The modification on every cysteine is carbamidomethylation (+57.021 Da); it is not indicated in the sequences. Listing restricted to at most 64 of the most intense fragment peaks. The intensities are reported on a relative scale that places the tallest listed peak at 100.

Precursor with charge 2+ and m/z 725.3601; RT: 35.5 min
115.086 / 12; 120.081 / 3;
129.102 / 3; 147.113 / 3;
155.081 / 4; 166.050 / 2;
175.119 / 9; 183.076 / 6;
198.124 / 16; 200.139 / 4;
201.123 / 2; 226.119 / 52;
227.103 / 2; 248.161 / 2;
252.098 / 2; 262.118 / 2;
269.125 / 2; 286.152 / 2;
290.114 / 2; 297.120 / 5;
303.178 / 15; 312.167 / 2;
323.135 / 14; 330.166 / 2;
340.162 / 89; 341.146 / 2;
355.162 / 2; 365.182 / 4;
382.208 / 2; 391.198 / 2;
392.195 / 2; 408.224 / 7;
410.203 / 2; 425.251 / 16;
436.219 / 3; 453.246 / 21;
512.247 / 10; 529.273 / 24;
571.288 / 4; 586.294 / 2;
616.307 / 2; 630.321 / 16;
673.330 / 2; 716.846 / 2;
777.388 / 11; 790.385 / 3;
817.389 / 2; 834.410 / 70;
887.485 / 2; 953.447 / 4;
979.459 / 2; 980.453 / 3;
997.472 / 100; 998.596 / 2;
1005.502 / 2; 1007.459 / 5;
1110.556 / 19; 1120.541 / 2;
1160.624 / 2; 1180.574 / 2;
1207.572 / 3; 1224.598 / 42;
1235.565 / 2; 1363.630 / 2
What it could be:
- PQNIYGFTPEQR [85%]
Error: +0.6 ppm
Cleavages seen: 9 of 11
Order not fixed by the main ion series: P1-Q2, P9-E10
Fragment ions:
997.47,y8
340.16,b3
834.41,y7
226.12,b2
1224.60,y10
529.27,y4
453.25,b4
1110.56,y9
425.25,a4
198.12,a2
630.32,y5
303.18,y2
323.14,b3-17
777.39,y6
512.25,y4-17
175.12,y1
980.45,y8-17
1207.57,y10-17
436.22,b4-17
120.08,F immonium
817.39,y7-17
616.31,b5
355.16,int. PEQ
312.17,a3
979.46,y8-18
286.15,y2-17
673.33,b6
716.85,precursor-17^2
227.10,int. PE
391.20,int. NIY

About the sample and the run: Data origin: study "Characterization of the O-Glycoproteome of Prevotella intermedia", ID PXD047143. Sample source (organism): Prevotella intermedia ATCC 25611 = DSM 20706. Experimental condition: strain: ATCC 25611. Proteolysis was carried out with trypsin. Data were collected on Orbitrap Fusion Lumos.